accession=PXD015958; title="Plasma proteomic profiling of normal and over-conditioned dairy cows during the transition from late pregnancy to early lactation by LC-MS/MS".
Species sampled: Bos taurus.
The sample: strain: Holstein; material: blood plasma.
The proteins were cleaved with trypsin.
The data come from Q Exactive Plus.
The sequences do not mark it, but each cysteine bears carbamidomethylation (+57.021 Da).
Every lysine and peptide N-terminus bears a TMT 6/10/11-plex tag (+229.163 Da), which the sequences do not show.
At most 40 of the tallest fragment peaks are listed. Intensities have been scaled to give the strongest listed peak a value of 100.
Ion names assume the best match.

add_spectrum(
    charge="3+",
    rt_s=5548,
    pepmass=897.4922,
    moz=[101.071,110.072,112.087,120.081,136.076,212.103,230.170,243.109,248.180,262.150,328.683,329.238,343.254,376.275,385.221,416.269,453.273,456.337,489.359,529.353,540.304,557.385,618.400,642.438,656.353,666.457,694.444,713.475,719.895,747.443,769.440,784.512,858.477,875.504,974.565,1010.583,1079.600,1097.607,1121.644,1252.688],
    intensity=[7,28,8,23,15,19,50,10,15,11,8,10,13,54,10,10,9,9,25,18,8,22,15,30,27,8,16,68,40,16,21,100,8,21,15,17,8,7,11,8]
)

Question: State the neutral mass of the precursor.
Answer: Evaluating 3 × (m/z − 1.00728) gives 2689.455 Da.

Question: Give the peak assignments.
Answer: y1 +K (376.275); y2 +L (489.359); y3 +E (618.400); y4 +E (747.443); y5 +Q (875.504); y6 +V (974.565); y7 +F (1121.644); y8 +M (1252.688); b4 (656.353); b5 +L (769.440); b7 +QL (1010.583); b8 +S (1097.607); y5-NH3 (858.477); b8-H2O (1079.600); int(GNA) (243.109); Imm-Q (101.071); Imm-F (120.081); cleaved tag (230.170)

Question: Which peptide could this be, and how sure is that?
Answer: {"PSNQLQLSVGNAMFVQEELK": 0.99}

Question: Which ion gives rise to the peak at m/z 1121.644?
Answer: The peak at m/z 1121.644 is the ion y7, which here means the last 7 residues (FVQEELK), charge 1+.